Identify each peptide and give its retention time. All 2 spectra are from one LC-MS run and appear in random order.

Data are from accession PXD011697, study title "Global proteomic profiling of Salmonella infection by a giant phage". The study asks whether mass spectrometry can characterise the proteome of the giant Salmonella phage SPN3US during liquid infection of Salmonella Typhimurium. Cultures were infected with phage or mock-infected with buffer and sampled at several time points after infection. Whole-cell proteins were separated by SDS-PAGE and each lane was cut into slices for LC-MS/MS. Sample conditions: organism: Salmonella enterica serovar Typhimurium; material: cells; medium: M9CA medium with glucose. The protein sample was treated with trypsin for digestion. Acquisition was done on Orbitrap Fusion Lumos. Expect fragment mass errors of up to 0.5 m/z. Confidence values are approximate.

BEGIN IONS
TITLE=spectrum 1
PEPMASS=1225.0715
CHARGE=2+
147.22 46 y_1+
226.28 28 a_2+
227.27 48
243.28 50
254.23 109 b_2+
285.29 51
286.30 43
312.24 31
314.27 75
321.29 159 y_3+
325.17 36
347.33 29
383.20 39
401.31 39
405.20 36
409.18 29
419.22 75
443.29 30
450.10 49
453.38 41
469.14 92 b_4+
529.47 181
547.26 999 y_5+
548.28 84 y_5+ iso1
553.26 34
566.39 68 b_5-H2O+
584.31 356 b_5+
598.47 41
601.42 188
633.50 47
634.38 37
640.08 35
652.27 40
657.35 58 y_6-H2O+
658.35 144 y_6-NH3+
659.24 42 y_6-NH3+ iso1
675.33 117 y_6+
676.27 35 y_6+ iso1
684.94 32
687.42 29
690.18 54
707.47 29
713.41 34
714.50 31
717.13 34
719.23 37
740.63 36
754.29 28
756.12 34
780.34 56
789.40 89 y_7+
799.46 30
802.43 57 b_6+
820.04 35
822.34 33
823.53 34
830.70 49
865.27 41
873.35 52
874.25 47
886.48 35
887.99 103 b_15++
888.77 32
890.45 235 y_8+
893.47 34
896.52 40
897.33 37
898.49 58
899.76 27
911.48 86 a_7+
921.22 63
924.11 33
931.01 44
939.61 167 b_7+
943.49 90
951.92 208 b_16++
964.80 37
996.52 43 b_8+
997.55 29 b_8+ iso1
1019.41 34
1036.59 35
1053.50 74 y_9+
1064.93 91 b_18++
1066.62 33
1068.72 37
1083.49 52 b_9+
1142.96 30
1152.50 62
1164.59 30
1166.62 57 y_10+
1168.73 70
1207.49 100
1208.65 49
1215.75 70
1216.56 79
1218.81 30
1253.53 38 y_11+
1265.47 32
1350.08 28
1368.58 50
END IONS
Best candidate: RPTNDW[+31.9898]HGSLSLYTNQPESSK
How sure: high, 90%
RT (min): 53.2

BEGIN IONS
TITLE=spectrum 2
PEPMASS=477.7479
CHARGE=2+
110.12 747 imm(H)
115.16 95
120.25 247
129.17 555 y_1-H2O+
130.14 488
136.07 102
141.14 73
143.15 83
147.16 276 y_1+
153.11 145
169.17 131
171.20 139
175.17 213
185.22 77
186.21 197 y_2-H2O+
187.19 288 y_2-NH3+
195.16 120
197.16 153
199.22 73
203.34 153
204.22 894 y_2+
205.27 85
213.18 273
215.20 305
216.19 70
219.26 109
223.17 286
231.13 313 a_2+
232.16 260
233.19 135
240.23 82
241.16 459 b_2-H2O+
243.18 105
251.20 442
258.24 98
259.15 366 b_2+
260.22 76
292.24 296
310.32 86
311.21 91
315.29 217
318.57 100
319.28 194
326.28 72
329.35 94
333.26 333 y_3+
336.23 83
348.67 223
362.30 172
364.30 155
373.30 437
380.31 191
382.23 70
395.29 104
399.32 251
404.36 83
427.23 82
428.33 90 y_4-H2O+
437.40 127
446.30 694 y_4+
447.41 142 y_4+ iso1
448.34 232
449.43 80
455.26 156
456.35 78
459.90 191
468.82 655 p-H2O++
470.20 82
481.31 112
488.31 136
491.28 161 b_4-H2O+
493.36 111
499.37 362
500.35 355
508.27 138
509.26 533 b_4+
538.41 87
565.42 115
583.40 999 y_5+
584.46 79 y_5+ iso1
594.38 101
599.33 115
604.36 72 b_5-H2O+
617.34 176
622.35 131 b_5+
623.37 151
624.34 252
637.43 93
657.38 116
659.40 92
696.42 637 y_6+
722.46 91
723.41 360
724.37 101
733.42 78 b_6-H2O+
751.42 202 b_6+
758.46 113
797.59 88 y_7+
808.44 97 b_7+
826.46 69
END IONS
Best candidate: [+42.0106]-DTLHLEGK
How sure: high, 85%
Competing matches: other (very low, 15%)
RT (min): 41.5